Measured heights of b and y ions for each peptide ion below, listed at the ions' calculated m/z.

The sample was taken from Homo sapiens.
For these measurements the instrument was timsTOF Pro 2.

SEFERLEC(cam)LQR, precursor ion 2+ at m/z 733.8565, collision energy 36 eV
217.082 / 67 b2
303.178 / 51 y2
416.262 / 62 y3
493.193 / 48 b4
576.292 / 52 y4
649.294 / 51 b5
705.335 / 19 y5
762.378 / 77 b6
818.419 / 100 y6
1051.451 / 27 b8
1292.594 / 89 b10

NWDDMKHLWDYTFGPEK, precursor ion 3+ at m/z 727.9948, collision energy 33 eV
301.130 / 66 b2
373.208 / 78 y3
416.156 / 11 b3
430.230 / 62 y4
520.735 / 32 b8++
577.298 / 25 y5
613.774 / 91 b9++
628.303 / 53 y10++
671.288 / 45 b10++
678.346 / 90 y6
696.833 / 27 y11++
760.880 / 68 y12++
826.401 / 24 y13++
841.409 / 27 y7
883.914 / 45 y14++
941.427 / 73 y15++
956.436 / 100 y8
1034.467 / 25 y16++
1040.462 / 44 b8
1142.515 / 68 y9
1255.599 / 14 y10
1392.658 / 30 y11

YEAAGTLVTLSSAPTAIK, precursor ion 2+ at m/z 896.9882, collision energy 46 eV
293.113 / 45 b2
364.150 / 93 b3
435.187 / 72 b4
529.334 / 86 y5
593.257 / 52 b6
600.372 / 68 y6
687.404 / 100 y7
706.341 / 30 b7
774.436 / 94 y8
805.409 / 9 b8
887.520 / 53 y9
988.567 / 65 y10
1087.636 / 54 y11
1200.720 / 8 y12
1301.767 / 41 y13
1358.789 / 16 y14
1429.826 / 66 y15

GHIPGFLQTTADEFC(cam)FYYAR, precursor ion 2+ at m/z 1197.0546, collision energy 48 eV
308.172 / 27 b3
409.219 / 88 y3
462.246 / 44 b5
572.283 / 48 y4
609.314 / 53 b6
722.398 / 100 b7
850.457 / 48 b8
879.382 / 49 y6
951.505 / 14 b9
1026.450 / 28 y7
1052.552 / 31 b10
1155.493 / 35 y8
1270.520 / 12 y9
1341.557 / 12 y10
1543.652 / 14 y12
1671.711 / 48 y13

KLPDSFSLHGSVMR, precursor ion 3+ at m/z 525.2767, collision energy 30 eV
339.239 / 49 b3
343.674 / 65 y6++
400.216 / 50 y7++
405.228 / 45 y3
443.732 / 23 y8++
541.298 / 63 b5
549.281 / 66 y5
560.782 / 40 y10++
618.296 / 100 y11++
666.822 / 81 y12++
686.340 / 57 y6
799.424 / 10 y7
886.456 / 25 y8
888.483 / 10 b8
1033.525 / 12 y9
1120.557 / 39 y10
1235.584 / 22 y11

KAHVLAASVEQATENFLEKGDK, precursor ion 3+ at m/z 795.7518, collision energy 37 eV
319.161 / 34 y3
337.198 / 27 b3
346.216 / 19 b7++
389.732 / 100 b8++
436.267 / 44 b4
439.266 / 34 b9++
447.256 / 83 y4
475.751 / 61 y8++
503.788 / 23 b10++
540.272 / 69 y9++
549.351 / 44 b5
567.817 / 74 b11++
576.299 / 75 y5
590.796 / 57 y10++
603.336 / 66 b12++
620.388 / 10 b6
626.314 / 35 y11++
653.859 / 23 b13++
689.383 / 48 y6
690.344 / 29 y12++
691.425 / 53 b7
718.381 / 67 b14++
754.865 / 37 y13++
778.457 / 8 b8
804.399 / 41 y14++
836.451 / 49 y7
847.915 / 8 y15++
877.525 / 24 b9
883.434 / 37 y16++
905.478 / 22 b17++
918.952 / 19 y17++
950.494 / 50 y8
970.000 / 25 b18++
975.494 / 25 y18++
1006.568 / 8 b10
1025.029 / 40 y19++
1062.558 / 42 b20++
1079.537 / 8 y9
1093.558 / 8 y20++
1120.071 / 55 b21++
1129.077 / 9 y21++
1134.627 / 21 b11
1180.584 / 38 y10
1205.664 / 26 b12
1251.622 / 54 y11
1306.711 / 17 b13
1379.680 / 24 y12
1435.754 / 11 b14
1508.723 / 9 y13

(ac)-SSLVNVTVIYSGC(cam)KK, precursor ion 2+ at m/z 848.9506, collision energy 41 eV
543.277 / 38 b5
642.346 / 40 b6
742.355 / 100 y6
743.393 / 9 b7
855.439 / 20 y7
954.508 / 33 y8
955.546 / 19 b9
1055.555 / 17 y9
1154.624 / 86 y10

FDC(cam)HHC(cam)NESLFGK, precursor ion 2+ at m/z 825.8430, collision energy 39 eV
351.203 / 60 y3
423.133 / 79 b3
464.287 / 15 y4
551.319 / 100 y5
560.192 / 68 b4
697.251 / 55 b5
794.404 / 36 y7
857.282 / 59 b6
954.435 / 39 y8
971.325 / 15 b7
1091.494 / 59 y9
1100.367 / 49 b8
1187.399 / 83 b9
1228.553 / 36 y10
1300.483 / 47 b10
1447.552 / 88 b11
1504.573 / 36 b12

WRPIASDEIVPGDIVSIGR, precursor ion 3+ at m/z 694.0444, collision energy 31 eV
343.188 / 40 b2
432.257 / 35 y4
440.240 / 8 b3
457.259 / 100 y9++
478.235 / 37 b8++
506.793 / 4 y10++
531.325 / 9 y5
534.777 / 20 b9++
584.311 / 42 b10++
632.838 / 8 b11++
644.409 / 5 y6
711.394 / 9 b6
759.436 / 4 y7
775.404 / 22 b14++
816.457 / 23 y8
826.421 / 18 b7
913.510 / 60 y9
955.463 / 11 b8
1012.579 / 9 y10
1068.547 / 22 b9
1167.616 / 30 b10
1456.764 / 8 y14

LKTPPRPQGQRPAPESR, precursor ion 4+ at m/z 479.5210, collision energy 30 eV
242.186 / 16 b2
280.145 / 85 y5++
343.234 / 79 b3
488.246 / 100 y4
559.283 / 79 y5
563.292 / 61 y10++
611.818 / 34 y11++
656.336 / 79 y6